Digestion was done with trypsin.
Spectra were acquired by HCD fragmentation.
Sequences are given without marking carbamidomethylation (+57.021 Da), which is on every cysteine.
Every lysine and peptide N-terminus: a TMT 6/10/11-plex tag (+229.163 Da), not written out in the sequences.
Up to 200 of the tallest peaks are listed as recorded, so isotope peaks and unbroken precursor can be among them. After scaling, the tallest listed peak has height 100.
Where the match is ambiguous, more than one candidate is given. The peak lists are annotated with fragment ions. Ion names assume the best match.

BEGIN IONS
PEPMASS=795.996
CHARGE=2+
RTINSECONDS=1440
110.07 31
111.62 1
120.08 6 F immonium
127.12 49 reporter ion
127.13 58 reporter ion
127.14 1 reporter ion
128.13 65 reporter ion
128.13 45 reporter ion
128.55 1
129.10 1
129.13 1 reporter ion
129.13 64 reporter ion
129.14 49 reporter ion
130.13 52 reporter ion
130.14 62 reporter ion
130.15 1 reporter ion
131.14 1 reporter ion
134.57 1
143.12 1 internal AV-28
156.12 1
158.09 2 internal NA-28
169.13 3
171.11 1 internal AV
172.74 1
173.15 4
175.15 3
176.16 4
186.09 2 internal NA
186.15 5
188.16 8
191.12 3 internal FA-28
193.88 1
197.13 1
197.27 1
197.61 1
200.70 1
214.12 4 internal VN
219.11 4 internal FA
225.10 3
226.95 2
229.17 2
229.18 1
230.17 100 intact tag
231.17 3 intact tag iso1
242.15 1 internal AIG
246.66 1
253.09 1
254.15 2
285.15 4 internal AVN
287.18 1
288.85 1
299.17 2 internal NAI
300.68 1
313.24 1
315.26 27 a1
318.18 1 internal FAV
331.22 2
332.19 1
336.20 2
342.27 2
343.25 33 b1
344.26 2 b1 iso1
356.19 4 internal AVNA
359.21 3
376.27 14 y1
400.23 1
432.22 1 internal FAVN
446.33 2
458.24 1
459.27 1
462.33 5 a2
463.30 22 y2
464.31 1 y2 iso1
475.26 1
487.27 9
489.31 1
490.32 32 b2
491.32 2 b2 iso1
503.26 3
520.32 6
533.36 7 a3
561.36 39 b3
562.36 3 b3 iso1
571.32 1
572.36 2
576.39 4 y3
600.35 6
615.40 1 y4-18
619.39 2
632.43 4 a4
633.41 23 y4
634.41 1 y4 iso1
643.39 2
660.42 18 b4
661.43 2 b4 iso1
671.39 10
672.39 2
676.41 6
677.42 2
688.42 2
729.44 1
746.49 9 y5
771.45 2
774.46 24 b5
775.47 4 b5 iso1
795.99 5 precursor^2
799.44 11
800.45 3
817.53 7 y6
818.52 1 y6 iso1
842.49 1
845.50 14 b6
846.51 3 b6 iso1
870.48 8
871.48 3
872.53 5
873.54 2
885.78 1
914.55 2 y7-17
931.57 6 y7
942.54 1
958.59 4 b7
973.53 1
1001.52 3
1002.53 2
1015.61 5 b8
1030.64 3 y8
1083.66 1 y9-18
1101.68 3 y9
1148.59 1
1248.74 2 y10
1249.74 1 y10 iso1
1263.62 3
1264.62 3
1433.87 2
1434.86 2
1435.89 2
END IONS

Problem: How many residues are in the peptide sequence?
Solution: The peptide has 11 residues.

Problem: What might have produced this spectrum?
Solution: IFAVNAIGISK, 90%